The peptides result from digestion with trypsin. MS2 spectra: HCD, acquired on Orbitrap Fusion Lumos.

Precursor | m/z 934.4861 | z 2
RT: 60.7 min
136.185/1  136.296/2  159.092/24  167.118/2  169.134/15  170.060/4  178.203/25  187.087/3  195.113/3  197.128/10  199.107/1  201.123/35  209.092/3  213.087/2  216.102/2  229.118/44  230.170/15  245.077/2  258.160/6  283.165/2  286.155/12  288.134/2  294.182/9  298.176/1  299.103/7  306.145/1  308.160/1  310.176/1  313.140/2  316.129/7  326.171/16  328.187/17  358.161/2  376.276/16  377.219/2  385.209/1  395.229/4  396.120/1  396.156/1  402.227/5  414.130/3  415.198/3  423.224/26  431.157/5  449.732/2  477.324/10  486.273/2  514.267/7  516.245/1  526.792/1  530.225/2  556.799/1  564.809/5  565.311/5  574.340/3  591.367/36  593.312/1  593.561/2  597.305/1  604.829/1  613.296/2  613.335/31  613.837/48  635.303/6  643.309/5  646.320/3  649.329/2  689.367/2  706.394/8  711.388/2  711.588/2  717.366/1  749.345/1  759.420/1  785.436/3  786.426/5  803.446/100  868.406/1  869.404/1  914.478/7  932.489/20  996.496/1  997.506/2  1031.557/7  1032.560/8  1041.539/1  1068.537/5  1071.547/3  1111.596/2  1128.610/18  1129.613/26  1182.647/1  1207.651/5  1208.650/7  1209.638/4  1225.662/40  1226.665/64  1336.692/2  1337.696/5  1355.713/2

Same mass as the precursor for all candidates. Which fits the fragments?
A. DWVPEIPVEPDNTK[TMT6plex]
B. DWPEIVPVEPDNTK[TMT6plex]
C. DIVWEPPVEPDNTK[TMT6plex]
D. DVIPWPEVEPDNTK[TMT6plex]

C

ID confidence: 99%
Peak annotations:
803.446: y5+
229.118: b2+
1225.662: y9+
591.367: y3+
201.123: a2+
613.335: y9++
423.224: EPPV internal
159.092: Imm-W
932.489: y6+
1128.610: y8+
328.187: b3+
326.171: PVE internal
376.276: y1+
230.170: whole tag
169.134: PV-CO internal
286.155: VW internal
477.324: y2+
197.128: PV internal
294.182: PPV internal
1032.560: y7+ isotope
706.394: y4+
914.478: y6-H2O+
1208.650: y9-H2O+ isotope
514.267: b4+
316.129: WE internal
1031.557: y7+
258.160: VW-CO internal
635.303: PPVEPD internal
565.311: y8++ isotope
643.309: b5+
1207.651: y9-H2O+
564.809: y8++
786.426: y5-NH3+
574.340: y3-NH3+
785.436: y5-H2O+
195.113: PP internal
415.198: VWE internal
213.087: PD internal
1336.692: y10-H2O+
288.134: WE-CO internal
167.118: PP-CO internal
689.367: y4-NH3+
486.273: a4+
310.176: b3-H2O+
308.160: PVE-H2O internal